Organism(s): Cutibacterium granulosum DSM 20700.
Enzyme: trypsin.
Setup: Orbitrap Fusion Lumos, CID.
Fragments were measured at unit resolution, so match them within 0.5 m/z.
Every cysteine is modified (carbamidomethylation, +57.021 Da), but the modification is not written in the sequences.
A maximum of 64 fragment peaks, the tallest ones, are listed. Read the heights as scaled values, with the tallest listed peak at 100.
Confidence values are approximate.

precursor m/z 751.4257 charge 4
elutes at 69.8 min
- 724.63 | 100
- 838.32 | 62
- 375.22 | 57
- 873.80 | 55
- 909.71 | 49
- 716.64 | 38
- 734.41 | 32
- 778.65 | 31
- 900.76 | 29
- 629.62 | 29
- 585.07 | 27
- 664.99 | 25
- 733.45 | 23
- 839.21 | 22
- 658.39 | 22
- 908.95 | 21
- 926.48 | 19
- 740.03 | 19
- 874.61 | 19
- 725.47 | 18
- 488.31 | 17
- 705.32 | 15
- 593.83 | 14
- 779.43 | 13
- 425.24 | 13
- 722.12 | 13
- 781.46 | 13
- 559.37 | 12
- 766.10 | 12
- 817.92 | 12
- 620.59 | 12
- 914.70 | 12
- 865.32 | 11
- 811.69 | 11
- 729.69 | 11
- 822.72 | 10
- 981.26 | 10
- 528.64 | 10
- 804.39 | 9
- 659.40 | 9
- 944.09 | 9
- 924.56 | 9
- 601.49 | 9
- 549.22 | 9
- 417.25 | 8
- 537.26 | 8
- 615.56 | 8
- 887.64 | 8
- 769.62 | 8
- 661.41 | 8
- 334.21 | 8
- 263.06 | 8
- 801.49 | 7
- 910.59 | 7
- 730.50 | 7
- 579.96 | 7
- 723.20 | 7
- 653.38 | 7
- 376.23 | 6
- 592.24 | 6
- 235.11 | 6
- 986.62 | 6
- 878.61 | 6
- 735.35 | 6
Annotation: 724.63 [y(14)++]; 873.80 [y(17)++ +ANI]; 908.95 [y(18)++ +A]; 740.03 [y(22)+++]; 263.06 [b(2) +YV]; 334.21 [b(3) +A]; 559.37 [b(5) +PQ]; 986.62 [b(9)]; 537.26 [b(10)++ +S]; 593.83 [b(11)++ +L]; 629.62 [b(12)++ +A]; 664.99 [b(13)++ +A]; 722.12 [b(14)++ +N]; 778.65 [b(15)++ +I]; 235.11 [a(2)]; 838.32 [y(8) or y(16)++]
Match: YVAPQKVEASLAANIPLLSQAVVLGEGHK
Estimated probability: 99%
Competing matches: -
Modified residues: none | Elemental formula: C136H224N36O40 | Calculated monoisotopic mass: 3001.6601 Da | Precursor mass error: +4.5 ppm | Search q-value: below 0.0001 | Measured neutral mass: 3001.674 Da | Order not fixed by the main ion series: Y1-V2, P4-Q5, K6-V7, E8-A9, P16-K29